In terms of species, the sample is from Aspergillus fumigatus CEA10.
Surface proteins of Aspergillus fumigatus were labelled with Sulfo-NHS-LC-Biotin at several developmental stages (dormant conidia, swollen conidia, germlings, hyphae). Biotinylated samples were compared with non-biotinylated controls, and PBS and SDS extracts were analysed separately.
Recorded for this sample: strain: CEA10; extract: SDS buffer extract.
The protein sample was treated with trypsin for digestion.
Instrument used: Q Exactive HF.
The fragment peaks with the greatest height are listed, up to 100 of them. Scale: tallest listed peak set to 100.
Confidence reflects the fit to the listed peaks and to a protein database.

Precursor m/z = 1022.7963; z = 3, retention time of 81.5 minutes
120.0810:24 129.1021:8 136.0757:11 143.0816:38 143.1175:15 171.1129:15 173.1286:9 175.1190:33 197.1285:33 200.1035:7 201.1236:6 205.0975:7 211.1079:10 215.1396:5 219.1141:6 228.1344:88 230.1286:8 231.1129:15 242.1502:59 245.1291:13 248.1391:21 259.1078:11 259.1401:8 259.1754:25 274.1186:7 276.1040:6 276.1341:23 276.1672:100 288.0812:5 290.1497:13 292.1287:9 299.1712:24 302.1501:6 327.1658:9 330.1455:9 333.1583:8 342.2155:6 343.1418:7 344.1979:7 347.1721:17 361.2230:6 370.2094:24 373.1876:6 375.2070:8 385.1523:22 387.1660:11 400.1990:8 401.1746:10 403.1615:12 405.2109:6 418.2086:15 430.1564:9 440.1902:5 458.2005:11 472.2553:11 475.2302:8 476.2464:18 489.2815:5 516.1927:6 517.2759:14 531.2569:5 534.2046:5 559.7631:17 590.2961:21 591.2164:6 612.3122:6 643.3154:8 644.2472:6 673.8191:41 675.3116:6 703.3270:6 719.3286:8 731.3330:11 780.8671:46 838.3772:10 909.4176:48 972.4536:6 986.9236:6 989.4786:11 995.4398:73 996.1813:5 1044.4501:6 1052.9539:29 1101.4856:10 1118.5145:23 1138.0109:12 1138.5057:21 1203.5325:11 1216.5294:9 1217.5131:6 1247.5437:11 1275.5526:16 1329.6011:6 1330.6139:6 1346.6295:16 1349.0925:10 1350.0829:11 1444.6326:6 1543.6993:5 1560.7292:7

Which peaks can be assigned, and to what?
276.17 y_2, 228.13 int(VQ), 995.44 y_18 2+, 242.15 b_3, 909.42 y_16 2+, 780.87 y_13 2+, 673.82 y_11 2+, 143.08 b_2, 175.12 y_1, 1052.95 y_19 2+, 120.08 F immonium, 370.21 b_4, 299.17 int(AVQ), 1118.51 y_9, 276.13 int(QF), 590.30 y_5, 248.14 int(QF-CO), 1138.51 y_21 2+ isotope, 476.25 y_4, 559.76 y_9 2+, 1275.55 y_24 2+, 1346.63 y_11, 143.12 int(AV-CO), 171.11 int(AV), 517.28 b_5, 1138.01 y_21 2+, 989.48 y_8, 1203.53 y_22 2+, 731.33 y_12 2+, 1349.09 y_25 2+, 1101.49 y_9-NH3, 838.38 y_14 2+, 292.13 int(FGS), 1216.53 y_10-NH3, 259.14 y_2-NH3, 719.33 y_6, 643.32 b_7-H2O, 333.16 int(QFG), 205.10 int(FG), 1560.73 y_13, 274.12 int(FGS-H2O), 342.22 a_4, 1044.45 y_19-NH3 2+, 1330.61 y_11-NH3 isotope, 1329.60 y_11-NH3, 276.10 int(GSM), 1444.63 y_12-NH3, 405.21 y_3, 986.92 y_18-NH3 2+, 972.45 y_8-NH3, 489.28 a_5, 288.08 int(N(deam)GD), 1543.70 y_13-NH3

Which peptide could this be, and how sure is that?
AAVQFGSMGLN(deam)GDAADVDIDENRENAETR
ID confidence: firm

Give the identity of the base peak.
m/z 276.1672 = y_2; the last 2 residues (TR), charge 1+.

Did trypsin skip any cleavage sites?
Number missed: 1, directly after R23.

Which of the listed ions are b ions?
b2, b3, b4 and b5.